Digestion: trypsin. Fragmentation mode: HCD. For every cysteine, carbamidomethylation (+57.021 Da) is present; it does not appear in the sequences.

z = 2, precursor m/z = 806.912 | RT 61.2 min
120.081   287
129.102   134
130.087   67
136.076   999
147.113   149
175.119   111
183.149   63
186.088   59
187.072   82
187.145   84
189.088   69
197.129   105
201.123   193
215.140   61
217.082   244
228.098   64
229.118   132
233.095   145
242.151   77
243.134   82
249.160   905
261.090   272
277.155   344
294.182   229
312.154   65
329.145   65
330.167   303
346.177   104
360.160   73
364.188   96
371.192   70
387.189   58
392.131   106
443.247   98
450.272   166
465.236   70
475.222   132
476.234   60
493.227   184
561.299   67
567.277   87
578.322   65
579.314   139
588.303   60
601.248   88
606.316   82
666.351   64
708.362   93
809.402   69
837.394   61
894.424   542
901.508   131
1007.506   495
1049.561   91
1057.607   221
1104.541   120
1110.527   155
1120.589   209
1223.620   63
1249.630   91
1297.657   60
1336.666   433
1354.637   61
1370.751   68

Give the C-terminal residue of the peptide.
The residue is lysine (K).

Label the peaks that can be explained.
147.113  y(1)
294.182  y(2)
450.272  y(4)
579.314  y(5)
708.362  y(6)
837.394  y(7)
894.424  y(8)
1007.506  y(9)
1120.589  y(10)
1249.630  y(11)
1336.666  y(12)
277.155  b(2)
364.188  b(3)
493.227  b(4)
606.316  b(5)
129.102  y(1)-H2O
130.087  y(1)-NH3
561.299  y(5)-H2O
346.177  b(3)-H2O
475.222  b(4)-H2O
588.303  b(5)-H2O
249.160  a(2)
465.236  a(4)
578.322  a(5)
187.072  internal GE
189.088  internal SE-CO
201.123  internal IS
215.140  internal EI-CO
217.082  internal SE
243.134  internal EI
312.154  internal ISE-H2O
330.167  internal ISE
120.081  immonium F
136.076  immonium Y

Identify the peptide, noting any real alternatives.
1) YISEILGEEEGVFK: 0.99

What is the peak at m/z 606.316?
m/z 606.316, ion b(5), the first 5 residues (YISEI), charge 1+.

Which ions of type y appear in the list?
y1, y2, y4, y5, y6, y7, y8, y9, y10, y11 and y12.

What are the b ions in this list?
b2, b3, b4 and b5.